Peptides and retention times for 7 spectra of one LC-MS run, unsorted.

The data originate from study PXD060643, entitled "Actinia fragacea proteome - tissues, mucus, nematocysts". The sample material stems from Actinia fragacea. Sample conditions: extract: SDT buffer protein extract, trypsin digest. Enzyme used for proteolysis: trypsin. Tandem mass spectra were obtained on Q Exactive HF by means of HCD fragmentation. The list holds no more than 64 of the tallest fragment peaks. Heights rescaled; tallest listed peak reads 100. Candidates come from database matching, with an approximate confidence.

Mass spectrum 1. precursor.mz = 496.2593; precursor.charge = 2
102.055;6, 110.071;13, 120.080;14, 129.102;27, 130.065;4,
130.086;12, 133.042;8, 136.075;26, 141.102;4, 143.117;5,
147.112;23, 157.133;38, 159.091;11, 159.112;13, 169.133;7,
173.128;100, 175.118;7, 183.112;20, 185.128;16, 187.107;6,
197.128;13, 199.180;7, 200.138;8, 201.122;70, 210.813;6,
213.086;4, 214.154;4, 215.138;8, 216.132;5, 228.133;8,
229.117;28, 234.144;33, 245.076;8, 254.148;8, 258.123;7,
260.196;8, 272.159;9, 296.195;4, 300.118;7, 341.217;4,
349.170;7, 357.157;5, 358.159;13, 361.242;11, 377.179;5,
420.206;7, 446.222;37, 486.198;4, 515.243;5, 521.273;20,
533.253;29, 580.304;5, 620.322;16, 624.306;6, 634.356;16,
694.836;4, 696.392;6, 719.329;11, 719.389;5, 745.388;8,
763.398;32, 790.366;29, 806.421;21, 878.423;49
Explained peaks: 147.112 = y(1), 260.196 = y(2), 361.242 = y(3), 521.273 = y(4), 634.356 = y(5), 763.398 = y(6), 878.423 = y(7), 229.117 = b(2), 358.159 = b(3), 129.102 = y(1)-H2O, 130.086 = y(1)-NH3, 745.388 = y(6)-H2O, 201.122 = a(2), 102.055 = imm E, 133.042 = imm C(cam)
Candidate peptides:
1. LDELC(cam)TIK, probability 99%
Recorded at 29.6 min

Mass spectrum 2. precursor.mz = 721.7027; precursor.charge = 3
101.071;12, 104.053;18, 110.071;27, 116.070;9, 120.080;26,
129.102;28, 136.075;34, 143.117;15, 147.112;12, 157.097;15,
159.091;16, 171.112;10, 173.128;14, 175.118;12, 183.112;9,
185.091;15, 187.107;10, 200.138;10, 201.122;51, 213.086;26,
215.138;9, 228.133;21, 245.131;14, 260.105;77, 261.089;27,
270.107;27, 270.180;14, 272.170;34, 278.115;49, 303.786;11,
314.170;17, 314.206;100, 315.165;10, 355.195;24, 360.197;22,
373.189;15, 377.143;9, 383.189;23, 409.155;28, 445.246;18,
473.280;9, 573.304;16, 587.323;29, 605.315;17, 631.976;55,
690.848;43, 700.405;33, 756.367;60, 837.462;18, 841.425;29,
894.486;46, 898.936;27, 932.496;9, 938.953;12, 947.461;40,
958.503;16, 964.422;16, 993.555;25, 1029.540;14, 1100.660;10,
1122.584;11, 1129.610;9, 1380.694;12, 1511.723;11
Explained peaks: 175.118 = y(1), 360.197 = y(4), 473.280 = y(5), 587.323 = y(6), 700.405 = y(7), 837.462 = y(8), 894.486 = y(9), 993.555 = y(10), 1122.584 = y(11), 605.315 = y(12)++, 1380.694 = y(14), 690.848 = y(14)++, 1511.723 = y(15), 756.367 = y(15)++, 841.425 = y(17)++, 898.936 = y(18)++, 947.461 = y(19)++, 631.976 = y(19)+++, 157.097 = b(2), 270.180 = b(3), 938.953 = y(19)-NH3++, 129.102 = a(2), 270.107 = internal-PDG, 383.189 = internal-GLPD, 104.053 = imm M, 110.071 = imm H
Candidate peptides:
1. VGLPDGLMGNSEVGHLNIGAGR, probability 99%
Recorded at 57.3 min

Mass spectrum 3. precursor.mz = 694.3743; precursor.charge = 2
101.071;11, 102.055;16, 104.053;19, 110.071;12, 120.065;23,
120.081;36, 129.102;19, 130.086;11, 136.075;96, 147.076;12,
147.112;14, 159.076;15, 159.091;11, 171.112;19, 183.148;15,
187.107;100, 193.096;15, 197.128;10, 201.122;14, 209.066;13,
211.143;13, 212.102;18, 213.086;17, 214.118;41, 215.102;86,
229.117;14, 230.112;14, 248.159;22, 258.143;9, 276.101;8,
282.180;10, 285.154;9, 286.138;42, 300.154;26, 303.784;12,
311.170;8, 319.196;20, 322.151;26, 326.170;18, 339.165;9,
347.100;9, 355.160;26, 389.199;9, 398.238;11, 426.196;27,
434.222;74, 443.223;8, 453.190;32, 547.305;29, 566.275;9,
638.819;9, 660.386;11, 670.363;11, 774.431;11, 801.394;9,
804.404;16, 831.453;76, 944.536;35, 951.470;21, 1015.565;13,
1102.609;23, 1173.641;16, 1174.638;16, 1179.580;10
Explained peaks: 147.112 = y(1), 248.159 = y(2), 319.196 = y(3), 434.222 = y(4), 547.305 = y(5), 660.386 = y(6), 774.431 = y(7), 831.453 = y(8), 944.536 = y(9), 1015.565 = y(10), 1102.609 = y(11), 1173.641 = y(12), 215.102 = b(2), 286.138 = b(3), 129.102 = y(1)-H2O, 130.086 = y(1)-NH3, 355.160 = b(4)-H2O, 426.196 = b(5)-H2O, 187.107 = a(2), 258.143 = a(3), 159.076 = internal-AS, 171.112 = internal-VA, 201.122 = internal-IN(deam)-CO, 212.102 = internal-ASA-H2O, 229.117 = internal-IN(deam), 230.112 = internal-ASA, 285.154 = internal-LGN, 300.154 = internal-IN(deam)A, 398.238 = internal-LGNL, 1174.638 = y(12) isotope
Candidate peptides:
1. DVASALGNLIN(deam)ATK, probability 99%
Recorded at 66.6 min

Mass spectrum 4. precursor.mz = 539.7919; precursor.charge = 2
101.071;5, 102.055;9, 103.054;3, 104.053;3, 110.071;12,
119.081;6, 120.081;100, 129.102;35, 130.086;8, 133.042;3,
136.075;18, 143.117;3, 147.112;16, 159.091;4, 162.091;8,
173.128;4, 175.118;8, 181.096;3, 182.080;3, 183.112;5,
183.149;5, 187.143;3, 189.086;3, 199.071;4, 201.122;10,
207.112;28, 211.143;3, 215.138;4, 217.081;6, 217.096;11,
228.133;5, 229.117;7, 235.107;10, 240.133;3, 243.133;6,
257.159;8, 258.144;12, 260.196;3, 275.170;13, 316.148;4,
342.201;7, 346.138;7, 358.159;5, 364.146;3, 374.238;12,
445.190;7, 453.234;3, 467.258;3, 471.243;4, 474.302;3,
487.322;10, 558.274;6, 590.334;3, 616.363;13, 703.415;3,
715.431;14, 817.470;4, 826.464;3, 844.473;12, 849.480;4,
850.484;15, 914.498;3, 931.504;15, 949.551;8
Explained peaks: 147.112 = y(1), 275.170 = y(2), 374.238 = y(3), 487.322 = y(4), 616.363 = y(5), 715.431 = y(6), 844.473 = y(7), 931.504 = y(8), 235.107 = b(2), 364.146 = b(3), 129.102 = y(1)-H2O, 130.086 = y(1)-NH3, 257.159 = y(2)-H2O, 258.144 = y(2)-NH3, 826.464 = y(7)-H2O, 217.096 = b(2)-H2O, 346.138 = b(3)-H2O, 207.112 = a(2), 189.086 = internal-SE-CO, 199.071 = internal-SE-H2O, 201.122 = internal-EV-CO, 215.138 = internal-EL-CO, 217.081 = internal-SE, 228.133 = internal-VQ, 229.117 = internal-EV, 243.133 = internal-EL, 316.148 = internal-SEV, 342.201 = internal-VEL, 358.159 = internal-EVE, 445.190 = internal-SEVE, 471.243 = internal-EVEL, 101.071 = imm Q, 102.055 = imm E, 120.081 = imm F
Candidate peptides:
1. FSEVELVQK, probability 99%
Recorded at 34.5 min

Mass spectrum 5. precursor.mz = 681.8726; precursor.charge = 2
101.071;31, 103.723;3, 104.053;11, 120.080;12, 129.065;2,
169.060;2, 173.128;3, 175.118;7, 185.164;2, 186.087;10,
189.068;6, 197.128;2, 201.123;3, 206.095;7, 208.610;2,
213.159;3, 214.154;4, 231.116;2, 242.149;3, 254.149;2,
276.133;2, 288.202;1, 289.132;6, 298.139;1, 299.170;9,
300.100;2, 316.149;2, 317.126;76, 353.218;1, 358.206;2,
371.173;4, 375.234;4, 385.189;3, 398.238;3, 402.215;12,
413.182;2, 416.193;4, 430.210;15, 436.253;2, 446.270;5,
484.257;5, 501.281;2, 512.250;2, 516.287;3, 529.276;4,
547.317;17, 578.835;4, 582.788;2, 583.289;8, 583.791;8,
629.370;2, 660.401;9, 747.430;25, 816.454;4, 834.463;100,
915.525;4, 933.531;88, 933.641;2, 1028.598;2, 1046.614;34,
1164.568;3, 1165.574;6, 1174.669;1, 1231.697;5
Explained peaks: 175.118 = y(1), 288.202 = y(2), 375.234 = y(3), 446.270 = y(4), 547.317 = y(5), 660.401 = y(6), 747.430 = y(7), 834.463 = y(8), 933.531 = y(9), 1046.614 = y(10), 1174.669 = y(11), 1231.697 = y(12), 189.068 = b(2), 317.126 = b(3), 430.210 = b(4), 529.276 = b(5), 358.206 = y(3)-NH3, 816.454 = y(8)-H2O, 915.525 = y(9)-H2O, 1028.598 = y(10)-H2O, 578.835 = y(11)-H2O++, 300.100 = b(3)-NH3, 413.182 = b(4)-NH3, 512.250 = b(5)-NH3, 289.132 = a(3), 402.215 = a(4), 501.281 = a(5), 173.128 = internal-SI-CO, 185.164 = internal-IV-CO, 186.087 = internal-GQ, 201.123 = internal-SI, 213.159 = internal-IV, 214.154 = internal-QI-CO, 242.149 = internal-QI, 299.170 = internal-GQI, 398.238 = internal-GQIV, 101.071 = imm Q, 104.053 = imm M
Candidate peptides:
1. MGQIVSSITASLR, probability 99%
Recorded at 53.8 min

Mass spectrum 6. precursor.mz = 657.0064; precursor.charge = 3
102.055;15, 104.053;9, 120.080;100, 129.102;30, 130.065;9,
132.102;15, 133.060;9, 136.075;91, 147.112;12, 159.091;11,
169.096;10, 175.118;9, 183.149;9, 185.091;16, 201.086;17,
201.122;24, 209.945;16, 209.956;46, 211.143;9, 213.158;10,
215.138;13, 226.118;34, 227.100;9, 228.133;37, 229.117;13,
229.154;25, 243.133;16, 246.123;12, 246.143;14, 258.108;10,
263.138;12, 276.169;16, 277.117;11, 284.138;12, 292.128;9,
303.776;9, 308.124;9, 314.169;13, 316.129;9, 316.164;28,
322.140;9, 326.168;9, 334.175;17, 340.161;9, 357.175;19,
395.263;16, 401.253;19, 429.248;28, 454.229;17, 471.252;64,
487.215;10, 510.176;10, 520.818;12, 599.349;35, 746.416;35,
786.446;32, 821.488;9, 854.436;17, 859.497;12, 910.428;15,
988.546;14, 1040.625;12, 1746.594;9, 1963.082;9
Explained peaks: 132.102 = y(1), 246.143 = y(2), 471.252 = y(4), 599.349 = y(5), 746.416 = y(6), 859.497 = y(7), 988.546 = y(8), 228.133 = b(2), 357.175 = b(3), 910.428 = b(8), 229.117 = y(2)-NH3, 454.229 = y(4)-NH3, 487.215 = b(4)-NH3, 201.086 = internal-AE, 215.138 = internal-EI-CO, 226.118 = internal-PQ, 243.133 = internal-EI, 258.108 = internal-QE, 276.169 = internal-FK, 277.117 = internal-EF, 292.128 = internal-GYA, 308.124 = internal-SGY, 314.169 = internal-AEI, 316.164 = internal-FVS-H2O, 334.175 = internal-FVS, 340.161 = internal-PQN, 102.055 = imm E, 120.080 = imm F, 136.075 = imm Y
Candidate peptides:
1. VQEFVSGYAEIFKPQNI, probability 99%
Recorded at 69.1 min

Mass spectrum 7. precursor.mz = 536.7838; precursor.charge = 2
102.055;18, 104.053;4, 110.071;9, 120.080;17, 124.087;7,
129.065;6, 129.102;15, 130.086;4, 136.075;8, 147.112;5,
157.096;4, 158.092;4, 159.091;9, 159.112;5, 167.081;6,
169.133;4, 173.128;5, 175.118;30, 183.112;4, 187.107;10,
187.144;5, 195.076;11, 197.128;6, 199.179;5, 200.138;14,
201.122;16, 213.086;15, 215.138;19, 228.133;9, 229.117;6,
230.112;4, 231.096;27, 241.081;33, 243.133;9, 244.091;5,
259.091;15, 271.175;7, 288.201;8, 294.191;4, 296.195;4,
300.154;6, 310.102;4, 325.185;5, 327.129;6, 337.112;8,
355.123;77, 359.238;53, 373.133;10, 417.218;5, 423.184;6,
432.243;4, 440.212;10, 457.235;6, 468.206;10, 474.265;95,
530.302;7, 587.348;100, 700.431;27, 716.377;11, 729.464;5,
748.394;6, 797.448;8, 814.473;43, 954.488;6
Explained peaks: 175.118 = y(1), 288.201 = y(2), 359.238 = y(3), 474.265 = y(4), 587.348 = y(5), 700.431 = y(6), 814.473 = y(7), 259.091 = b(2), 373.133 = b(3), 158.092 = y(1)-NH3, 271.175 = y(2)-NH3, 457.235 = y(4)-NH3, 797.448 = y(7)-NH3, 241.081 = b(2)-H2O, 355.123 = b(3)-H2O, 468.206 = b(4)-H2O, 102.055 = a(1), 231.096 = a(2), 200.138 = internal-NL-CO, 201.122 = internal-ID-CO, 228.133 = internal-NL, 229.117 = internal-ID, 244.091 = internal-EN, 300.154 = internal-IDA
Candidate peptides:
1. EENLIDALR, probability 99%
Recorded at 49.5 min